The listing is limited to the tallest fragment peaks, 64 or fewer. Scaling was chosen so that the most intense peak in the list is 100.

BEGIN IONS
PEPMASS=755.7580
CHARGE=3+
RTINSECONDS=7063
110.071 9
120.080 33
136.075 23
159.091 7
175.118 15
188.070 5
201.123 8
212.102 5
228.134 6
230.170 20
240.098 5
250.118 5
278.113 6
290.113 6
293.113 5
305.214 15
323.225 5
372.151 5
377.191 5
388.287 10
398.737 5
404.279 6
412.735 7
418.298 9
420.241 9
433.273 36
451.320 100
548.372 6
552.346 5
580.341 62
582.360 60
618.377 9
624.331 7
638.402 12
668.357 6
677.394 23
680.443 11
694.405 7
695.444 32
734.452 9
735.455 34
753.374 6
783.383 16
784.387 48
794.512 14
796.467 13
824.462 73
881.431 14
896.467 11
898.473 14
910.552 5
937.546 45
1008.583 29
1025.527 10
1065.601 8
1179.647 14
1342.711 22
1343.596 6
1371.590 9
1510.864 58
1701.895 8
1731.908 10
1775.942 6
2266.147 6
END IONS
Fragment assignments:
120.08,F immonium
136.08,Y immonium
250.12,int NY-CO
278.11,int NY
293.11,int YE
305.21,cleaved tag
433.27,b1+
451.32,y1+
552.35,a2+
580.34,b2+
582.36,y2+
677.39,b3+
695.44,y3+
794.51,y4+
796.47,a4+
824.46,b4+
937.55,b5+
1008.58,b6+
1065.60,b7+
1179.65,b8+
1342.71,b9+
Call: [TMTpro]-QFPFLAGNYEVIMK[TMTpro]
How sure: 99%
Next best: none close
Molecular formula: C95[13C]14H167N19[15N]4O26S
Monoisotopic mass: 2264.2524 Da
Precursor mass error: -0.1 ppm
Share of listed intensity explained: 57%
Backbone bonds with an ion: 13 of 13
Likely interfering peptide: [TMTpro]-DFTDIQQDFLPWK[TMTpro]/3 at m/z 754.41, with b3+ 668.36, y3+ 734.45, b4+ 783.38, b5+ 896.47

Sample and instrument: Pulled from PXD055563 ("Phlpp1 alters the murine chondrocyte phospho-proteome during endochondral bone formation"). Sample source (organism): Mus musculus. The sample: material: chondrocytes; extract: total protein (unenriched); fraction: 07. The protein sample was treated with trypsin for digestion. What were the spectra measured on? Orbitrap Fusion Lumos.